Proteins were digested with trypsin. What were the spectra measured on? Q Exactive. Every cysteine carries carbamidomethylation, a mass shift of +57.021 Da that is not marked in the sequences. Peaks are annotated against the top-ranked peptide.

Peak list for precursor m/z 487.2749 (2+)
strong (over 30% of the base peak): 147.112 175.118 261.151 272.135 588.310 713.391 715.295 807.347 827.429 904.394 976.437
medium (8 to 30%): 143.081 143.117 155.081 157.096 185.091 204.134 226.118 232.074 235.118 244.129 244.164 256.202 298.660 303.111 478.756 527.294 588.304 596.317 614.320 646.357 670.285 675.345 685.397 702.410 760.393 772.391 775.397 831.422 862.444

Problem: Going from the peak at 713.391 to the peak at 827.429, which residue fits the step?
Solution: The spacing comes out at 114.038. That corresponds to asparagine (N), residue mass 114.043.

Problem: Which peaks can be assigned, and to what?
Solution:
* 147.112 = y1
* 261.151 = y2
* 702.410 = y7
* 272.135 = b2
* 527.294 = b5
* 614.320 = b6
* 713.391 = b7
* 827.429 = b8
* 244.129 = y2-17
* 685.397 = y7-17
* 596.317 = b6-18
* 298.660 = b6-18^2
* 478.756 = parent-17^2

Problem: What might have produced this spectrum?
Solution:
- RDGVVSVNK 0.99

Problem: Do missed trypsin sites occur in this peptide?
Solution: The chain stayed uncut after R1, which makes 1.

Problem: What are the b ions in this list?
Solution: b2, b5, b6, b7 and b8.

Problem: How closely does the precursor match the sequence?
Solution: Computed m/z 487.2749, giving 0.0 ppm error.

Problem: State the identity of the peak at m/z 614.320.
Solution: m/z 614.320 is due to b6, that is, the first 6 residues (RDGVVS), charge 1+.